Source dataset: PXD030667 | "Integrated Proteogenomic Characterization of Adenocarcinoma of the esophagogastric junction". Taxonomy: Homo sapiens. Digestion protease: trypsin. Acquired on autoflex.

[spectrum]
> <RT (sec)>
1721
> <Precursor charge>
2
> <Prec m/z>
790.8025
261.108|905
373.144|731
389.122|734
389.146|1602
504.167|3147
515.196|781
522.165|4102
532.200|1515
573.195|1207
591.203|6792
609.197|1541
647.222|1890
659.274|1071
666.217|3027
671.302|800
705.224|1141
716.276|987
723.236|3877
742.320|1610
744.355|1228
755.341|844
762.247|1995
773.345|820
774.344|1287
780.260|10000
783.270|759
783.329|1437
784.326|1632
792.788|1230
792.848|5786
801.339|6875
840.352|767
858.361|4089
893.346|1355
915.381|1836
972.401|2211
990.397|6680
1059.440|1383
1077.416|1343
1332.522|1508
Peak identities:
389.15  b(3)
504.17  b(4)
522.17  y(5)
573.20  b(5)-H2O
591.20  b(5)
609.20  y(6)
666.22  y(7)
705.22  y(8)-H2O
723.24  y(8)
762.25  y(9)-H2O
773.35  a(7)
780.26  y(9)
783.33  b(7)-H2O
801.34  b(7)
840.35  b(8)-H2O
858.36  b(8)
893.35  y(10)
915.38  b(9)
972.40  b(10)
990.40  y(11)
1059.44  b(11)
1077.42  y(12)
1332.52  b(14)
Best match: MQEDSPLGGGSSGEDD
Confidence in the match: very strong
Competing matches: none found
Modified residues: none; Elemental formula: C60H93N17O31S; Precursor error: -2.5 ppm; Explained intensity: 74%; Bonds covered: 10 of 15; From protein: Carbonic anhydrase 9 (CA9, Q16790); Position in protein: 43-58; Observed mass: 1579.590 Da; Termini: one end was not made by the enzyme